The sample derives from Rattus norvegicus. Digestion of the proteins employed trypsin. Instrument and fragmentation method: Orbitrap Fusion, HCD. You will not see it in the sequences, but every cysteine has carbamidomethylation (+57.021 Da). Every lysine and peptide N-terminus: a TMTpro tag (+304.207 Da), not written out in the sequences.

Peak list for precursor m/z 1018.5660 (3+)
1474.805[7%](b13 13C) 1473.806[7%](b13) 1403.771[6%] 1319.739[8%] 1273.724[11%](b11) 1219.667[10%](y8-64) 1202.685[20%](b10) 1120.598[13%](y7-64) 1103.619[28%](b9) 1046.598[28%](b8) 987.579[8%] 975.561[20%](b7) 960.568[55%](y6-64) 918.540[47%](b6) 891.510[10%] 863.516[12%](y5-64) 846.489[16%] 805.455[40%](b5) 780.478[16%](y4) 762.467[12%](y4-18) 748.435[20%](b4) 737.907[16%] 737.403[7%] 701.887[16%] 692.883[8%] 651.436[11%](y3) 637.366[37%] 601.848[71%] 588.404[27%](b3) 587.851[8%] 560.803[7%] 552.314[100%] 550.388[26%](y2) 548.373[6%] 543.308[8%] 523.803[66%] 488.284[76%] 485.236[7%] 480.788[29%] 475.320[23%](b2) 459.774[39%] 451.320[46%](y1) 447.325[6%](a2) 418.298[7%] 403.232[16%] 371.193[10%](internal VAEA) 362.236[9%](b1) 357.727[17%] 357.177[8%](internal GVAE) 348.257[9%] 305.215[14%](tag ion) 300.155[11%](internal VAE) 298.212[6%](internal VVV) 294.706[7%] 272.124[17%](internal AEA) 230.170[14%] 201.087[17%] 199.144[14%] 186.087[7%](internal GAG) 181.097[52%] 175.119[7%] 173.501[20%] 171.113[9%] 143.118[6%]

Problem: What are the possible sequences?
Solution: GLLCGLGAGVAEAVVVVCPM(ox)ETVK
Probability: 90%

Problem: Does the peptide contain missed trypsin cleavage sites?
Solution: Zero.